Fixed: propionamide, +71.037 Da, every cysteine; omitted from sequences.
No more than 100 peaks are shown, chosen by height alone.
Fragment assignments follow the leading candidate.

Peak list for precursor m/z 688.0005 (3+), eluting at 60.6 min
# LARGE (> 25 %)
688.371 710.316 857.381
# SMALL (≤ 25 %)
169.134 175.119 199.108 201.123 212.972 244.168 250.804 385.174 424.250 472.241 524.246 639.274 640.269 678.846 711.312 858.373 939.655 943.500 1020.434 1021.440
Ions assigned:
y1 +R: 175.119
y4 +SFD: 524.246
y5 +D: 639.274
y6 +A: 710.316
y7 +F: 857.381
y8 +Y: 1020.434
b9: 943.500
b9^2+: 472.241
int(PT): 199.108
int(PTGE): 385.174
y8 13C: 1021.440
Leading candidate: YKAPVPTGEVYFADSFDR (confidence 90%)
Modifications: none | Molecular formula: C96H136N22O29 | Bond coverage: 7 of 17 | Protein: Calnexin (CANX, A7Z066) | Cleavage: one end was not made by the enzyme | Order not fixed by the main ion series: Y1-E9, S15-D17

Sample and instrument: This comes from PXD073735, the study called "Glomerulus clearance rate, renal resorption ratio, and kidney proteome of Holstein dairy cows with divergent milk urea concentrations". Organism(s): Bos taurus. Digestion of the proteins employed trypsin. Data were collected on Q Exactive HF.